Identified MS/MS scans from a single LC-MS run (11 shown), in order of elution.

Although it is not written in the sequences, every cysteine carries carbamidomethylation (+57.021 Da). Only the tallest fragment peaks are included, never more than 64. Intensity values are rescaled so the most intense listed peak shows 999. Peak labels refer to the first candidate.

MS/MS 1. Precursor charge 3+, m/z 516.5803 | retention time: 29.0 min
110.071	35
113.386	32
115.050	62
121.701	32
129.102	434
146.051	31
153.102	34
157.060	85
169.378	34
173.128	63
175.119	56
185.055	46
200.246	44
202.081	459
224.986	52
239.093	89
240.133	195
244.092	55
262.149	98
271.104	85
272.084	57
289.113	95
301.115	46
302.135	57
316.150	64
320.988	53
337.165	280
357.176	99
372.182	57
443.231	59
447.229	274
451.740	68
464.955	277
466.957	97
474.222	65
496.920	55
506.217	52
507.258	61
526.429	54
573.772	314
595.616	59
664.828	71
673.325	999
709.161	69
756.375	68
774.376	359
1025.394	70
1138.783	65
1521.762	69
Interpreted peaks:
175.119,y1 +R
262.149,y2 +S
447.229,y4 +AN
673.325,y6 +PE
337.165,y6++
451.740,y8++ +KT
573.772,y10++ +DQ[Deamidated]
202.081,b2 +SN
289.113,b3 +S
507.258,y9-H2O++
664.828,y12-H2O++
185.055,b2-NH3
271.104,b3-H2O
272.084,b3-NH3
316.150,internal SLD
474.222,internal DQ[Deamidated]KT
Proposed peptide: SNSLDQ[Deamidated]KTPEANSR
How sure: 99%
Theoretical neutral mass: 1546.7223 Da; Backbone bonds with an ion: 8 of 13; Protein's organism: Homo sapiens

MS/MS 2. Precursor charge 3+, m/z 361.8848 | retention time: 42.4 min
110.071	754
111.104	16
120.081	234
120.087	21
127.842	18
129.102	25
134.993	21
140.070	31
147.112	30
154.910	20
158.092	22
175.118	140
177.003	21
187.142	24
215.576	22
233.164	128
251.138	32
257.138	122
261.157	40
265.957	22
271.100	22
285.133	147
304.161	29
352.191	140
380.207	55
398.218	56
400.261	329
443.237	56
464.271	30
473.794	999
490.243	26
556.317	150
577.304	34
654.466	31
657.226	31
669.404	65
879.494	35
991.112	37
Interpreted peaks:
175.118,y1 +R
304.161,y2 +E
400.261,y6++
473.794,y7++ +F
285.133,b2 +HF
398.218,b3 +L
158.092,y1-NH3
443.237,y3-NH3
556.317,y4-NH3
669.404,y5-NH3
380.207,b3-H2O
257.138,a2
233.164,internal FL-CO
261.157,internal FL
110.071,imm H
120.081,imm F
Proposed peptide: HFLLLRER
How sure: 99%
Theoretical neutral mass: 1082.6349 Da; Backbone bonds with an ion: 5 of 7; Protein's organism: Homo sapiens

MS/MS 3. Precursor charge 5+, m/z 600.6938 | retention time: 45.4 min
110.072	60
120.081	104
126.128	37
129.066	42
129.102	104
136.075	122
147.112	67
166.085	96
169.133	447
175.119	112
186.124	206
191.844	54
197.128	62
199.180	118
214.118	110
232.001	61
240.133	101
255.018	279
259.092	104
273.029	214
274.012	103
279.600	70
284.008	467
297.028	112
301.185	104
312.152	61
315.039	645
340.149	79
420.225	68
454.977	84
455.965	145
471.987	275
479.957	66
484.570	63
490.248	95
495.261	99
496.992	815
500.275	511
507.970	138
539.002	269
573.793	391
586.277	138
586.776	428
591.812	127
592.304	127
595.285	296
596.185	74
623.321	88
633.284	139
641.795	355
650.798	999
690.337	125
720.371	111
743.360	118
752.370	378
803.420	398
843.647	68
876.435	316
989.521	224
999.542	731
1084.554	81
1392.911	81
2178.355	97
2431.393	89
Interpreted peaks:
175.119,y1 +R
690.337,y5
803.420,y6 +L
999.542,y8 +PV
500.275,y8++
573.793,y9++ +M[Oxidation]
623.321,y10++ +V
752.370,y12++ +EE
586.776,b9++
650.798,b10++ +Q
720.371,y12-CH4SO++
743.360,y12-H2O++
240.133,b2-H2O
641.795,b10-H2O++
110.072,imm H
136.075,imm Y
Proposed peptide: EKVWAHYEEQPVEEVM[Oxidation]PVLEEKER
How sure: 90%
Theoretical neutral mass: 2998.4382 Da; Backbone bonds with an ion: 9 of 23; Protein's organism: Homo sapiens

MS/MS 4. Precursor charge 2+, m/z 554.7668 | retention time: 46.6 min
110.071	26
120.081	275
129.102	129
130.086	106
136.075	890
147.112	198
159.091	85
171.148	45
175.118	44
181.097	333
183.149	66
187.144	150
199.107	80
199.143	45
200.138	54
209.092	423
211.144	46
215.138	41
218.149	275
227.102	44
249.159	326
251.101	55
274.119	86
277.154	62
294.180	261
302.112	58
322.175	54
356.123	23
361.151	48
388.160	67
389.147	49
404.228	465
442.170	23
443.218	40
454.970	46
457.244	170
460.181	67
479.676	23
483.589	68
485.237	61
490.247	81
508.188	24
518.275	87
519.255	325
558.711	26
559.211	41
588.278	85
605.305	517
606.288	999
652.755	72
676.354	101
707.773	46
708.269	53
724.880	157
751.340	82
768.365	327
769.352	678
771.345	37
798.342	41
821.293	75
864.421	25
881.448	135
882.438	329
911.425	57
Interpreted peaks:
147.112,y1 +K
218.149,y2 +A
404.228,y3 +W
519.255,y4 +N[Deamidated]
606.288,y5 +S
769.352,y6 +Y
882.438,y7 +L
490.247,y8++ +P
227.102,b2 +EP
129.102,y1-H2O
130.086,y1-NH3
200.138,y2-H2O
588.278,y5-H2O
751.340,y6-H2O
864.421,y7-H2O
209.092,b2-H2O
322.175,b3-H2O
485.237,b4-H2O
199.107,a2
183.149,internal PL-CO
211.144,internal PL
249.159,internal LY-CO
251.101,internal YS
274.119,internal N[Deamidated]W-CO
277.154,internal LY
302.112,internal N[Deamidated]W
389.147,internal SN[Deamidated]W
460.181,internal SN[Deamidated]WA
136.075,imm Y
159.091,imm W
Proposed peptide: EPLYSN[Deamidated]WAK
How sure: 99%
Theoretical neutral mass: 1107.5237 Da; Backbone bonds with an ion: 8 of 8; Protein's organism: Homo sapiens

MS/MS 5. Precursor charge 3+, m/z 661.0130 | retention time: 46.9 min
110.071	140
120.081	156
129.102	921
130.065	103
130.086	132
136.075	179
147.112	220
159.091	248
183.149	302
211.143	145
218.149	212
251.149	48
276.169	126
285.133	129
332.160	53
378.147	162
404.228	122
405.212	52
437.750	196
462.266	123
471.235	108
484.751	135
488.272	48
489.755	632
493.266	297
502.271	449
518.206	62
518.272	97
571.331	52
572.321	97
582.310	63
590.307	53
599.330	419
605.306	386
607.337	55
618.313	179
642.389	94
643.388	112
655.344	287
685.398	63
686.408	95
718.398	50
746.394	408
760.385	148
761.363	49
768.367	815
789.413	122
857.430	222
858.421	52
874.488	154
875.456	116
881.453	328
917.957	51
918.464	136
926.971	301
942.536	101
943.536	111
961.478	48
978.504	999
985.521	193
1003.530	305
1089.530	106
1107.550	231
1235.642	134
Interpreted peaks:
147.112,y1 +K
218.149,y2 +A
404.228,y3 +W
518.272,y4 +N
605.306,y5 +S
768.367,y6 +Y
881.453,y7 +L
978.504,y8 +P
489.755,y8++
1107.550,y9 +E
1235.642,y10 +K
618.313,y10++
760.385,y12++ +HF
926.971,y15++ +GYL
462.266,b4
599.330,b5 +H
746.394,b6 +F
874.488,b7 +K
437.750,b7++
1003.530,b8 +E
502.271,b8++
607.337,b10++ +PL
789.413,b13++ +YSN
917.957,b15++ +WA
129.102,y1-H2O
130.086,y1-NH3
961.478,y8-NH3
1089.530,y9-H2O
918.464,y15-NH3++
332.160,b3-NH3
582.310,b5-NH3
985.521,b8-H2O
493.266,b8-H2O++
571.331,a5
718.398,a6
655.344,prec-NH3+++
183.149,internal PL-CO
211.143,internal PL
251.149,internal LH
276.169,internal FK
285.133,internal HF
405.212,internal FKE
471.235,internal GYLH
761.363,internal PLYSNW
110.071,imm H
120.081,imm F
136.075,imm Y
159.091,imm W
Proposed peptide: KGYLHFKEPLYSNWAK
How sure: 99%
Theoretical neutral mass: 1980.0258 Da; Backbone bonds with an ion: 13 of 15; Protein's organism: Homo sapiens

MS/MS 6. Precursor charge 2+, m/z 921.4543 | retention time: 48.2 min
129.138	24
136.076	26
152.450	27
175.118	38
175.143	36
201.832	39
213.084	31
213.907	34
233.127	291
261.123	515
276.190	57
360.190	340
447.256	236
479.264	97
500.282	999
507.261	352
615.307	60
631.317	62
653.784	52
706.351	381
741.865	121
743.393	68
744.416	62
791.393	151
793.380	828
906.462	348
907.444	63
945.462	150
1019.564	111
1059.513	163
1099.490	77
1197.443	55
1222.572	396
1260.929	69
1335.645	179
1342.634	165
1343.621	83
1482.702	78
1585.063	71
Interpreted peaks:
175.118,y1 +R
500.282,y4 +PVE
615.307,y5 +D
743.393,y6 +K
945.462,y8 +SD
1059.513,y9 +N
1222.572,y10 +Y
1335.645,y11 +I
1482.702,y12 +F
741.865,y12++
791.393,y13++ +V
261.123,b2 +PY
360.190,b3 +V
507.261,b4 +F
1099.490,b9
1342.634,b11 +KD
233.127,a2
479.264,a4
213.084,internal DP
136.076,imm Y
Proposed peptide: PYVFIYNSDKDPVER
How sure: 99%
Theoretical neutral mass: 1840.8996 Da; Backbone bonds with an ion: 10 of 14; Protein's organism: Homo sapiens

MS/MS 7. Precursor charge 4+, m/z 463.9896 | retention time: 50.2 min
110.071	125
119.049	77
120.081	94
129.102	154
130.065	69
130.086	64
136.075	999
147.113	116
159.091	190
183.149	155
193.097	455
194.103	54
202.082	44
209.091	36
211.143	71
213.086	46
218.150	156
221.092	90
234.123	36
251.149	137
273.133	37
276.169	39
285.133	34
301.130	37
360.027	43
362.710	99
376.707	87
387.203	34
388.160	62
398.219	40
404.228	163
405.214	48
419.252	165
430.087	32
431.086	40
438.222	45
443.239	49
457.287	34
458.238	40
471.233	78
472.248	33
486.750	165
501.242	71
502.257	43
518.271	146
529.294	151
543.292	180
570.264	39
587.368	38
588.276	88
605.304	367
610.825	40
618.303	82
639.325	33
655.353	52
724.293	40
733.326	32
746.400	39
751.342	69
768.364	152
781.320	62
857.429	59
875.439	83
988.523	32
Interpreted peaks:
147.113,y1 +K
218.150,y2 +A
404.228,y3 +W
518.271,y4 +N
605.304,y5 +S
768.364,y6 +Y
221.092,b2 +GY
471.233,b4 +LH
618.303,b5 +F
746.400,b6 +K
875.439,b7 +E
438.222,b7++
486.750,b8++ +P
543.292,b9++ +L
129.102,y1-H2O
130.086,y1-NH3
387.203,y3-NH3
194.103,y3-NH3++
501.242,y4-NH3
588.276,y5-NH3
751.342,y6-NH3
857.429,b7-H2O
193.097,a2
443.239,a4
183.149,internal PL-CO
202.082,internal SN
211.143,internal PL
251.149,internal LH
273.133,internal NW-CO
276.169,internal FK
285.133,internal HF
301.130,internal NW
388.160,internal SNW
398.219,internal LHF
405.214,internal FKE
110.071,imm H
120.081,imm F
136.075,imm Y
159.091,imm W
Proposed peptide: GYLHFKEPLYSNWAK
How sure: 99%
Theoretical neutral mass: 1851.9308 Da; Backbone bonds with an ion: 12 of 14; Protein's organism: Homo sapiens

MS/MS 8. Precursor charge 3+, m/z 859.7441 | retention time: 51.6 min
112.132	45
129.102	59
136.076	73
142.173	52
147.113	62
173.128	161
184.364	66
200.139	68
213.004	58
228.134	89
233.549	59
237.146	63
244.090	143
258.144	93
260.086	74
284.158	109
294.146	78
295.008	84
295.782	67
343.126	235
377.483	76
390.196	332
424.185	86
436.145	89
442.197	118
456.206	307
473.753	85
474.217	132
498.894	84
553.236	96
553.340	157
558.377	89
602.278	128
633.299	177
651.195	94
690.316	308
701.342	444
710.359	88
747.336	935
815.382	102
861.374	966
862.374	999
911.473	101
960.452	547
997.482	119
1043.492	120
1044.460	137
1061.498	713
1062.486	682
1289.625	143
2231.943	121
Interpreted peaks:
147.113,y1 +K
390.196,y3 +NE
633.299,y5 +GW
690.316,y6 +G
747.336,y7 +G
861.374,y8 +N
960.452,y9 +V
1061.498,y10 +T
260.086,b3 +GDS
474.217,b5 +TL
602.278,b6 +Q
701.342,b7 +V
129.102,y1-H2O
258.144,y2-H2O
1043.492,y10-H2O
1044.460,y10-NH3
343.126,b4-H2O
456.206,b5-H2O
200.139,internal QV-CO
228.134,internal QV
244.090,internal NE
862.374,y8 M+1
Proposed peptide: GDSTLQVSSGLNENLTVNGGGWNEK via the M+1 peak
How sure: 85%
Theoretical neutral mass: 2575.2150 Da; Backbone bonds with an ion: 12 of 24; Protein's organism: Homo sapiens

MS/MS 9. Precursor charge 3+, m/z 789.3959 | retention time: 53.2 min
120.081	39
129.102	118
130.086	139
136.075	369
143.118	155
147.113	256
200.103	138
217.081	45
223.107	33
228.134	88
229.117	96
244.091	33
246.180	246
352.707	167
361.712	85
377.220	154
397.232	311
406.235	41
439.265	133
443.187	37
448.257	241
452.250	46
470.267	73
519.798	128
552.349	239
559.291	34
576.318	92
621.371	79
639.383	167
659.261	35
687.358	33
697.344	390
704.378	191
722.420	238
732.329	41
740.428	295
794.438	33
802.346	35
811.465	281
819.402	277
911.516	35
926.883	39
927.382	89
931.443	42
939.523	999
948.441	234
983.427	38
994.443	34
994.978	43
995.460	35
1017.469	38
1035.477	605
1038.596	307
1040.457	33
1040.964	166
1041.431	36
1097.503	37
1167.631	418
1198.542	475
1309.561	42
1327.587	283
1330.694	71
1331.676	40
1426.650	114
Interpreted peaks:
147.113,y1 +K
246.180,y2 +V
377.220,y3 +M
448.257,y4 +A
576.318,y5 +Q
704.378,y6 +Q
819.402,y7 +D
948.441,y8 +E
1035.477,y9 +S
1198.542,y10 +Y
1327.587,y11 +E
1426.650,y12 +V
1331.676,b12
129.102,y1-H2O
130.086,y1-NH3
559.291,y5-NH3
687.358,y6-NH3
1017.469,y9-H2O
1309.561,y11-H2O
794.438,b8-H2O
443.187,internal DQQA
136.075,imm Y
Proposed peptide: [Acetyl]-GIINLSTAQVEYSEDQQAMVK
How sure: 90%
Theoretical neutral mass: 2365.1471 Da; Backbone bonds with an ion: 12 of 20; Protein's organism: Homo sapiens

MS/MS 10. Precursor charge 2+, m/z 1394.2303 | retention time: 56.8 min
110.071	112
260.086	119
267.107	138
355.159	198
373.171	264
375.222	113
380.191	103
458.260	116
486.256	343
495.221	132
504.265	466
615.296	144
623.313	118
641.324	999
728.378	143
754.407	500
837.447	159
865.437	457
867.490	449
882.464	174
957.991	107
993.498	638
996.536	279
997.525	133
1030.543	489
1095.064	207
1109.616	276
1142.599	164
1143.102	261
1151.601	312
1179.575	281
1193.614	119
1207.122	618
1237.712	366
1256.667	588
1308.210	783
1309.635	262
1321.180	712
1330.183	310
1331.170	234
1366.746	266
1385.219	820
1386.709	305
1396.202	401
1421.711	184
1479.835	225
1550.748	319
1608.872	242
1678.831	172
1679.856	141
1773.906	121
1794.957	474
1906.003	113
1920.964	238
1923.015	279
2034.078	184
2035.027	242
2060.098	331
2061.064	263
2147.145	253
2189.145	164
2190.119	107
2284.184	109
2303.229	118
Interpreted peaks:
375.222,y3 +VEK
504.265,y4 +E
641.324,y5 +H
754.407,y6 +L
867.490,y7 +L
996.536,y8 +E
1109.616,y9 +L
1237.712,y10 +K
1366.746,y11 +E
1479.835,y12 +L
1608.872,y13 +E
1794.957,y14 +W
1923.015,y15 +Q
2060.098,y16 +H
1030.543,y16++
2189.145,y17 +E
1095.064,y17++
1151.601,y18++ +L
1308.210,y21++ +SLI
260.086,b3 +GDS
373.171,b4 +L
486.256,b5 +I
728.378,b7 +LE
865.437,b8 +H
993.498,b9 +Q
1179.575,b10 +W
1421.711,b12 +EL
1550.748,b13 +E
1678.831,b14 +K
1920.964,b16 +LE
2147.145,b18 +LL
2284.184,b19 +H
1142.599,b19++
1207.122,b20++ +E
1256.667,b21++ +V
1321.180,b22++ +E
623.313,y5-H2O
1906.003,y15-NH3
1143.102,y18-NH3++
355.159,b4-H2O
1773.906,b15-H2O
458.260,a5
837.447,a8
1385.219,prec-H2O++
267.107,internal EH
380.191,internal LEH
495.221,internal HEVE
110.071,imm H
Proposed peptide: GDSLILEHQWELEKLELLHEVEK
How sure: 99%
Theoretical neutral mass: 2786.4491 Da; Backbone bonds with an ion: 21 of 22; Protein's organism: Homo sapiens

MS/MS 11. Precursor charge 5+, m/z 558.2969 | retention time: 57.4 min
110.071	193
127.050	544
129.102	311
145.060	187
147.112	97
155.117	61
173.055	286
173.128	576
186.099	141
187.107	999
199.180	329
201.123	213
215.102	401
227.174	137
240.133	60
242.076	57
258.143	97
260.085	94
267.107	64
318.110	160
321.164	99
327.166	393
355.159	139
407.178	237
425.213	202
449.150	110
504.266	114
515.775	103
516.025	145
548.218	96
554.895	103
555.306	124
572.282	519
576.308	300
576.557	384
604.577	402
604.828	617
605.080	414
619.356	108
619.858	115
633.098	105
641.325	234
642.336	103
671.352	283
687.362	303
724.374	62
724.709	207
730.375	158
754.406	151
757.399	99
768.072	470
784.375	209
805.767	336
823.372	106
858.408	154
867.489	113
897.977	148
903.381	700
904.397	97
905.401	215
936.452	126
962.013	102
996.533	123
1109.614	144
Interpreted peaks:
147.112,y1 +K
504.266,y4 +EVE
641.325,y5 +H
321.164,y5++
754.406,y6 +L
867.489,y7 +L
996.533,y8 +E
1109.614,y9 +L
555.306,y9++
619.356,y10++ +K
897.977,y14++
962.013,y15++ +Q
687.362,y16+++ +H
730.375,y17+++ +E
768.072,y18+++ +L
805.767,y19+++ +I
173.055,b2 +GD
260.085,b3 +S
129.102,y1-H2O
258.143,y2-H2O
242.076,b3-H2O
355.159,b4-H2O
145.060,a2
554.895,prec-NH3^5
110.071,imm H
619.858,y10++ M+1
Proposed peptide: GDSLILEHQWELEKLELLHEVEK
How sure: 99%
Theoretical neutral mass: 2786.4491 Da; Backbone bonds with an ion: 16 of 22; Protein's organism: Homo sapiens

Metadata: The sample was prepared from Homo sapiens. Protein cleavage by trypsin. Frag. method: HCD.